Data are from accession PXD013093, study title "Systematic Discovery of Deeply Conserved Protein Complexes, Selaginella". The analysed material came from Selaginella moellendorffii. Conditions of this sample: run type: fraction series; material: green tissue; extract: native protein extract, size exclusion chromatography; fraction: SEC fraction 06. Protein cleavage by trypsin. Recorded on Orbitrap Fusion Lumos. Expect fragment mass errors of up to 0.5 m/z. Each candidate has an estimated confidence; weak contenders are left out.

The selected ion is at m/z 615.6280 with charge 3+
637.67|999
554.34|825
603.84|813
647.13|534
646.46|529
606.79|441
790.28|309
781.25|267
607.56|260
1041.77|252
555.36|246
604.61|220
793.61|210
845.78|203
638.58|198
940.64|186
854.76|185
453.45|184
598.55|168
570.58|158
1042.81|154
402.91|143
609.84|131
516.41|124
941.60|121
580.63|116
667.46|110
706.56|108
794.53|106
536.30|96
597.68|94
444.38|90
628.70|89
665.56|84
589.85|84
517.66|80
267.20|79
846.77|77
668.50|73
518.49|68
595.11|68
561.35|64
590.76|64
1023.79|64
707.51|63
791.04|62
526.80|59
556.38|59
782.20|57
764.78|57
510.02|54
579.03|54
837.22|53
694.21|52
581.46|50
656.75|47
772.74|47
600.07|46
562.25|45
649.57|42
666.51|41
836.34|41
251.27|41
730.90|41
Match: HETADIHTFSW[+3.9949]GVANR
How sure: 90%
Modified residues: oxidation to kynurenine on W11
Elemental formula: C80H117N25O26
Calculated monoisotopic mass: 1843.8602 Da
Explained intensity: 57%
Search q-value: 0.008
Neutral mass: 1843.862 Da
Order taken from the database: T3-D5, G12-R16
Assignments: 267.20 -> b_2, 402.91 -> b_7(2+), 453.45 -> b_8(2+), 516.41 -> y_5, 536.30 -> b_5-H2O, 554.34 -> b_5, 555.36 -> b_5+i, 561.35 -> b_10-H2O(2+), 570.58 -> b_10(2+), 589.85 -> y_10(2+), 609.84 -> parent-H2O(3+), 637.67 -> y_11-H2O(2+), 646.46 -> y_11(2+), 665.56 -> b_11(2+), 667.46 -> b_6, 706.56 -> y_6, 707.51 -> y_6+i, 781.25 -> y_14-H2O(2+), 790.28 -> y_14(2+), 793.61 -> y_7, 794.53 -> y_7+i, 845.78 -> y_15-H2O(2+), 854.76 -> y_15(2+), 940.64 -> y_8, 941.60 -> y_8+i, 1041.77 -> y_9, 1042.81 -> y_9+i